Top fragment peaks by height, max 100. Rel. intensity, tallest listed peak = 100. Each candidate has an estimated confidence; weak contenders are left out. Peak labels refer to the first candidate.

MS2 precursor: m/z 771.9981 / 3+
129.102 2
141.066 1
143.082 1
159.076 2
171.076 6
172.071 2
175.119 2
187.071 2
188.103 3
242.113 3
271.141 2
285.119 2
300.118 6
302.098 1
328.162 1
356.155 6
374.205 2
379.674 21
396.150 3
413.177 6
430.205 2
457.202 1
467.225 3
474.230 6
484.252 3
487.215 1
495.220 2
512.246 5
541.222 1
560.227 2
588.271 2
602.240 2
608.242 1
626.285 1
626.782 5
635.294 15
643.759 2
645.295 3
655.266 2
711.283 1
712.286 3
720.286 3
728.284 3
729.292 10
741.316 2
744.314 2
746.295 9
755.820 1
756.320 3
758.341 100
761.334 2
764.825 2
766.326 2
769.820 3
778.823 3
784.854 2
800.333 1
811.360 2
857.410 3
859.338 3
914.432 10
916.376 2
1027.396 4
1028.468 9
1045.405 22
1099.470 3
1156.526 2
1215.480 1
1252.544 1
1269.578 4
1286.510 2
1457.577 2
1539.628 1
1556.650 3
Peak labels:
y1 +R: 175.119
y4 +P[Oxidation]GE: 474.230
y5 +N: 588.271
y6 +G: 645.295
y7 +P[Oxidation]: 758.341
y7^2: 379.674
y8 +V: 857.410
y9 +G: 914.432
y10 +N: 1028.468
y12 +GA: 1156.526
y13 +P[Oxidation]: 1269.578
y13^2: 635.294
y16^2 +P[Oxidation]GE: 784.854
b2 +GE: 187.071
b3 +D: 302.098
b5 +GK: 487.215
b6 +D: 602.240
b8 +GS: 746.295
b9 +P[Oxidation]: 859.338
b11 +GE: 1045.405
b13 +P[Oxidation]G: 1215.480
b13^2: 608.242
b14 +A: 1286.510
b14^2: 643.759
b16 +NG: 1457.577
b16^2: 729.292
b17 +V: 1556.650
b17^2: 778.823
y4-NH3: 457.202
y7-NH3: 741.316
y13-NH3: 1252.544
y13-H2O^2: 626.285
y13-NH3^2: 626.782
b8-H2O: 728.284
b11-H2O: 1027.396
b16-H2O^2: 720.286
b17-NH3: 1539.628
b17-H2O^2: 769.820
a2: 159.076
p-NH3^3: 766.326
int P[Oxidation]G-CO: 143.082
int P[Oxidation]G: 171.076
int NG: 172.071
int P[Oxidation]GA: 242.113
int NGV: 271.141
int P[Oxidation]GN: 285.119
int P[Oxidation]GE: 300.118
int P[Oxidation]GAN: 356.155
int P[Oxidation]GANG: 413.177
int P[Oxidation]GANGV: 512.246
int P[Oxidation]GEP[Oxidation]GA: 541.222
Match: GEDGKDGSP[Oxidation]GEP[Oxidation]GANGVP[Oxidation]GNP[Oxidation]GER
Match probability: 75%
Could also be: nothing close
Neutral mass: 2312.972 Da

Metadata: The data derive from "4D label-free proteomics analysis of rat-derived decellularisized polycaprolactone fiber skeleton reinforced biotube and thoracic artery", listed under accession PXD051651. Sample source (organism): Rattus norvegicus. The study profiles the proteins in two decellularized rat-derived scaffolds to judge their capacity to induce vascular regeneration as vascular grafts. It compares a decellularized polycaprolactone fiber skeleton reinforced biotube with decellularized thoracic artery using label-free proteomics. The sample: material: decellularized polycaprolactone fiber reinforced biotube. Protease for the digest: trypsin. Instrument = Orbitrap Fusion; fragmentation = HCD.